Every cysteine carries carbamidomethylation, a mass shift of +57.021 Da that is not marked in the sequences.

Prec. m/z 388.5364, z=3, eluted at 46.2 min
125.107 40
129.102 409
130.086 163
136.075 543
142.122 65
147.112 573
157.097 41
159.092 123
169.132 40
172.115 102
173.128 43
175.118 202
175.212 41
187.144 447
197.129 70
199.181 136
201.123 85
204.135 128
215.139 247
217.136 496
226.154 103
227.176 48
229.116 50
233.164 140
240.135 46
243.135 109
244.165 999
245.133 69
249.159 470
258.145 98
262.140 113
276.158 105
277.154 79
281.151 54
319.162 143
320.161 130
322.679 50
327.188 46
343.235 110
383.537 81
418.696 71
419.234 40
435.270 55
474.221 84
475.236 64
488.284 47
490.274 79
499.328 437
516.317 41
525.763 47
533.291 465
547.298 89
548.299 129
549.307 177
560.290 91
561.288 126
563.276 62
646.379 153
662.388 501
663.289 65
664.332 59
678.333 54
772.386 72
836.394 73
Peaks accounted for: 147.112 [y1 +K], 262.140 [y2 +D], 474.221 [y4 +PD], 836.394 [y7 +SM[+15.9949]K], 418.696 [y7++], 475.236 [y8++ +L], 525.763 [y9++ +T], 215.139 [b2 +LT], 129.102 [y1-H2O], 130.086 [y1-NH3], 772.386 [y7-CH4SO], 197.129 [b2-H2O], 187.144 [a2]
Best match: LTLSM[+15.9949]KPDDK
Match confidence: 0.99
Modifications: oxidation on M5 | Calculated mass: 1162.5904 Da | Precursor error: -2.6 ppm | Matched intensity: 24% | Cleavages seen: 6 of 9 | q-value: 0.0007 | Precursor neutral mass: 1162.587 Da | Order not shown by the fragments: S4-K6, P7-D8

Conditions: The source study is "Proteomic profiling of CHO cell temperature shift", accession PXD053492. The sample comes from Cricetulus griseus. Experimental condition: strain: CHO-K1 (monoclonal antibody producing); material: cells; medium: SFM-II; treatment: 37 °C (no shift). Protease for the digest: trypsin. Spectra were recorded on Orbitrap Eclipse using HCD fragmentation.